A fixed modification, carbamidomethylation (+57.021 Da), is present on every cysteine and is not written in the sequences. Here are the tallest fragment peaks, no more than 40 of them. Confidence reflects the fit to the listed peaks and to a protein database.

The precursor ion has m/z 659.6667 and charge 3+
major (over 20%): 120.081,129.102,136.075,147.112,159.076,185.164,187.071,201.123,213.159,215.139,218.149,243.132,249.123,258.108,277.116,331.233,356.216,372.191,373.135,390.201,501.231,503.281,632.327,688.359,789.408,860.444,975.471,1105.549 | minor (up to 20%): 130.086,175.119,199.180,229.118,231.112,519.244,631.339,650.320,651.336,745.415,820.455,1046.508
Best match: EFLELIDAADATGQGDIAK, 99%
Elemental formula: C86H137N21O32 | Theoretical neutral mass: 1975.9739 Da | Bond coverage: 15 of 18 | Protein: Uncharacterized protein (AXG93_4324s1290, A0A176W1P3) | Location: 1008-1026 | Taxon: Marchantia polymorpha | Precursor neutral mass: 1975.978 Da | Residues whose order the peaks leave open: E1-F2, D10-A11, G15-D16
Matched peaks:
  688.359 y7
  789.408 y8
  120.081 immonium F
  243.132 internal LE
  249.123 a2
  975.471 y10
  860.444 b7
  503.281 y5
  147.112 y1
  187.071 internal DA
  372.191 b3-H2O
  632.327 b5
  277.116 b2
  159.076 internal TG
  501.231 b4-H2O
  129.102 y1-H2O
  218.149 y2
  258.108 internal DAA
  215.139 internal LE-CO
  390.201 b3
  373.135 internal DAAD
  201.123 y2-NH3
  356.216 internal LEL
  331.233 y3
  229.118 internal ID
  631.339 y6
  519.244 b4
  1046.508 y11
  745.415 b6
  130.086 y1-NH3

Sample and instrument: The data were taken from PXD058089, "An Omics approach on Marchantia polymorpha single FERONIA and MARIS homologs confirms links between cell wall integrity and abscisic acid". The sample under study is from Marchantia polymorpha. Sample details: run type: fraction series; material: thallus with rhizoids; pooled conditions: Tak-1, Tak-2, Mpfer-1, Mpmri-1; extract: strong cation exchange fractionation; fraction: SCX fraction 6. For digestion, trypsin was used. The peptide ions were fragmented by HCD; the mass spectrometer was Q Exactive Plus.